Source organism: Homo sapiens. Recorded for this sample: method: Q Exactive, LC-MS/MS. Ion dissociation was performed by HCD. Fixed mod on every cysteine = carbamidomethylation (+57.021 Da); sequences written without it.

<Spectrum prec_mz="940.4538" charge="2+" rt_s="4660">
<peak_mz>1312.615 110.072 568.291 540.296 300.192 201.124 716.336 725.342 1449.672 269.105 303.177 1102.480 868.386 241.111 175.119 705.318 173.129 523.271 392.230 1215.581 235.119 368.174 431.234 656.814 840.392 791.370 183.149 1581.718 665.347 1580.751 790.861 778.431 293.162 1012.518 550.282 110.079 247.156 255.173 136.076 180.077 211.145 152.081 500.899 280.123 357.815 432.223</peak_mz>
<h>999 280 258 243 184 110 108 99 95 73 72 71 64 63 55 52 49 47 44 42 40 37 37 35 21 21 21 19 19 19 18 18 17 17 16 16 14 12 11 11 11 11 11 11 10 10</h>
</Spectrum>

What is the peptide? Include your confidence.
  SLVMHPIYAYGSEEQR [99%]

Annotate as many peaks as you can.
imm(H): 110.072
imm(Y): 136.076
a_2: 173.129
y_1: 175.119
internal-PI-CO: 183.149
b_2: 201.124
internal-PI: 211.145
internal-HP: 235.119
internal-MH-CO: 241.111
internal-MH: 269.105
b_3: 300.192
y_2: 303.177
internal-VMH: 368.174
b_4: 431.234
y_3: 432.223
a_5: 540.296
b_5-H2O: 550.282
b_5: 568.291
y_11^2+: 656.814
b_6: 665.347
y_6: 705.318
y_12-H2O^2+: 716.336
y_12^2+: 725.342
b_7: 778.431
y_13^2+: 790.861
y_13^2+ isotope: 791.370
y_14^2+: 840.392
y_7: 868.386
b_9: 1012.518
y_9: 1102.480
y_10: 1215.581
y_11: 1312.615
y_12: 1449.672

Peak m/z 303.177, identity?
The annotation at m/z 303.177 is y_2, which stands for the last 2 residues (QR), charge 1+.

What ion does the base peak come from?
Peak m/z 1312.615 -> y_11: the last 11 residues (PIYAYGSEEQR), charge 1+.

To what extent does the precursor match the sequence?
The theoretical value, m/z 940.4540, yields a relative error of -0.2 ppm.